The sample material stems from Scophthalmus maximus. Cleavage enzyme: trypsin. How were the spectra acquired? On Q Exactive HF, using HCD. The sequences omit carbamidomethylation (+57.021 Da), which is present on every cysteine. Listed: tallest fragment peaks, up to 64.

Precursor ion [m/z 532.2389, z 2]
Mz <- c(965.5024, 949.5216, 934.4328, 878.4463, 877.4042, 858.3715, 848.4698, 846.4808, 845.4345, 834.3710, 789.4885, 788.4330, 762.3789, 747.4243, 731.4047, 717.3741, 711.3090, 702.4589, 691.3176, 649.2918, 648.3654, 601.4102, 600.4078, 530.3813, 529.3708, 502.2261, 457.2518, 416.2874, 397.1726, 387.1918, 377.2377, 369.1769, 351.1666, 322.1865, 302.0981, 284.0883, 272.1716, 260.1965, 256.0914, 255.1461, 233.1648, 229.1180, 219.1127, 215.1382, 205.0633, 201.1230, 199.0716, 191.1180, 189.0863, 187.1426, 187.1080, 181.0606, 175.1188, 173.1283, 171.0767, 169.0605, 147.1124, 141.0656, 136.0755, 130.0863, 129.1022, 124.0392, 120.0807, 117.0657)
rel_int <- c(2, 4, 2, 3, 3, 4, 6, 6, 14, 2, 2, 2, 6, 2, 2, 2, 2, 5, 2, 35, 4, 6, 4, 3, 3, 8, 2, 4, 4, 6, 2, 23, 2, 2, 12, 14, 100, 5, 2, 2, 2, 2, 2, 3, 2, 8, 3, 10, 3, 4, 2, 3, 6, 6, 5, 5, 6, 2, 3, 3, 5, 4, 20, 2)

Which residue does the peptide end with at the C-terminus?
R = arginine.

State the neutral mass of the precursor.
Neutral mass = 2 × (m/z − 1.00728) = 1062.463 Da.

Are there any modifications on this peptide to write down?
No modifications to list.

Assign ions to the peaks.
175.1188 is y1+, 272.1716 is y2+, 502.2261 is y4+, 649.2918 is y5+, 762.3789 is y6+, 877.4042 is y7+, 934.4328 is y8+, 302.0981 is b3+, 255.1461 is y2-NH3+, 169.0605 is b2-H2O+, 284.0883 is b3-H2O+, 397.1726 is b4-H2O+, 201.1230 is internal DI-CO, 229.1180 is internal DI, 120.0807 is Imm-F

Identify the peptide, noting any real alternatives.
EGDIFDDPR, confident